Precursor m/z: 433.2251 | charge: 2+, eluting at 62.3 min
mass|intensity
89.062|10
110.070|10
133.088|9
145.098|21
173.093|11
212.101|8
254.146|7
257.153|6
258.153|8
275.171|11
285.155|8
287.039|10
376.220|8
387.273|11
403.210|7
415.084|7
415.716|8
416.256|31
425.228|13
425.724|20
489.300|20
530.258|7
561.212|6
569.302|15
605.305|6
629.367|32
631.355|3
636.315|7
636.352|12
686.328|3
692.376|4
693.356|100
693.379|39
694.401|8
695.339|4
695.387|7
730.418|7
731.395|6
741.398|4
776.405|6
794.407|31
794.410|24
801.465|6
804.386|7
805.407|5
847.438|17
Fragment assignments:
145.098 → a2
173.093 → b2
212.101 → b3-H2O
275.171 → y2
376.220 → y3
489.300 → y4
693.356 → y6
776.405 → y7-H2O
794.407 → y7
Call: ATGM(+15.99)LTQK (secure, 99%)
Formula: C35H64N10O13S; Theoretical neutral mass: 864.4375 Da; Intensity explained: 35%; Cleavages seen: 5 of 7; Observed mass: 864.436 Da

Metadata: The sample: organism: Helicobacter pylori. Proteolysis was carried out with trypsin.